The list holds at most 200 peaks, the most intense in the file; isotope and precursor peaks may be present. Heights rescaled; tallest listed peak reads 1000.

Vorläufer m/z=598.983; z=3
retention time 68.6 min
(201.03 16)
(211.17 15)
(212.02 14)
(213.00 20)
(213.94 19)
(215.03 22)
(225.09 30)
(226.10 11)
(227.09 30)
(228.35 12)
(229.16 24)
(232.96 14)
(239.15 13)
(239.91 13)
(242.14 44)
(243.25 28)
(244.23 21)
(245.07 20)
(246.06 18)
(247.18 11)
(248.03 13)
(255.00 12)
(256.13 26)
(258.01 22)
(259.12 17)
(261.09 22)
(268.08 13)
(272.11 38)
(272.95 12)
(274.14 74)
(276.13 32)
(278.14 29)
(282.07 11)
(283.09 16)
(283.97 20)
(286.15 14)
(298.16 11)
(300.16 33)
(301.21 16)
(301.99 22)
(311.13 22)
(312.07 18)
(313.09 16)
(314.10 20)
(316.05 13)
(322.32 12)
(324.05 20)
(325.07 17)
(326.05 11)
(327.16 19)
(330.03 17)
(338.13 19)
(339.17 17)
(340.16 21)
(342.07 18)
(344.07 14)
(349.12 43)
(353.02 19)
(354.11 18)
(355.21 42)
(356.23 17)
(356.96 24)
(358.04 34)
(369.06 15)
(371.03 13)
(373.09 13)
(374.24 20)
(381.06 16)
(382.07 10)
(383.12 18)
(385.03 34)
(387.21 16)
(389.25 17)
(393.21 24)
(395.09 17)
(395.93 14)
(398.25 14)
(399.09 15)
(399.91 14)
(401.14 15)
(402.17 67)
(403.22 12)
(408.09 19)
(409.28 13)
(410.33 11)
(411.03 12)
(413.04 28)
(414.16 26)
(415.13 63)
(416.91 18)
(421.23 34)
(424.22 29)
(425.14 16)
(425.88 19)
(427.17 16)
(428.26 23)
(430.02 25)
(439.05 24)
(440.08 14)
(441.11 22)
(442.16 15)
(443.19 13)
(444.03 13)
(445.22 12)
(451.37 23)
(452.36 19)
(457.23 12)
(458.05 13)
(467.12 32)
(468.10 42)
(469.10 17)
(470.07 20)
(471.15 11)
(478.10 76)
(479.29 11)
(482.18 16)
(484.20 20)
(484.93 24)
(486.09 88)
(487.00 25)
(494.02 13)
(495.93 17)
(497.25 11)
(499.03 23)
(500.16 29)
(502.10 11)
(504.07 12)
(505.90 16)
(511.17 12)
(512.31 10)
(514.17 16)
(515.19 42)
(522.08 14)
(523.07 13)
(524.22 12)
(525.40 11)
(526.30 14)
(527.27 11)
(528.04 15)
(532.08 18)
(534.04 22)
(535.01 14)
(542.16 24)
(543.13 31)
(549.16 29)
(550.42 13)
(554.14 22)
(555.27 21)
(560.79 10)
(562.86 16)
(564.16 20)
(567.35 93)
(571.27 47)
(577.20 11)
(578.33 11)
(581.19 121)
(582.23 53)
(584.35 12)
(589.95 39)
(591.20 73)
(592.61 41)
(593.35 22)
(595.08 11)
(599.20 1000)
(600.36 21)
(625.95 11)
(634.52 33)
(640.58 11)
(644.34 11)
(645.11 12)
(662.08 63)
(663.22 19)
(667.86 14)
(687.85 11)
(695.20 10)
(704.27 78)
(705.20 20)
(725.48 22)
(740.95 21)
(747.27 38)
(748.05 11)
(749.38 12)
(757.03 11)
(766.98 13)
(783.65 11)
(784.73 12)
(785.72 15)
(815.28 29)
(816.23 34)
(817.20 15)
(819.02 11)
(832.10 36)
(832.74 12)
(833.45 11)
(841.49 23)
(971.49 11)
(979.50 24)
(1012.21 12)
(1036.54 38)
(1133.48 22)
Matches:
#1 IQC[+57.0215]LFPGFQLLEAMK (very high, 99%)
PTMs: carbamidomethylation on C3
Matched intensity: 14%
Cleavages seen: 11 of 14
Organism: Bacillus subtilis
Observed mass: 1793.927 Da
Fragment assignments: 567.35 (y10++) | 704.27 (y6) | 478.10 (y4) | 591.20 (y5) | 402.17 (b3) | 662.08 (b5) | 242.14 (b2) | 349.12 (y3) | 515.19 (b4) | 1036.54 (y9) | 278.14 (y2) | 979.50 (y8) | 1133.48 (y10) | 705.20 (y6 isotope) | 663.22 (b5 isotope) | 403.22 (b3 isotope) | 479.29 (y4 isotope)

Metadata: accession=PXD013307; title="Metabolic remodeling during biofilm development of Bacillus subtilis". In terms of species, the sample is from Bacillus subtilis subsp. subtilis NCIB 3610 = ATCC 6051 = DSM 10. Conditions of this sample: strain: NCIB 3610; material: pellicle biofilm cells; time: 28 h. Digested with trypsin. Acquired with HCD fragmentation. Fragment m/z values are accurate only to about 0.5.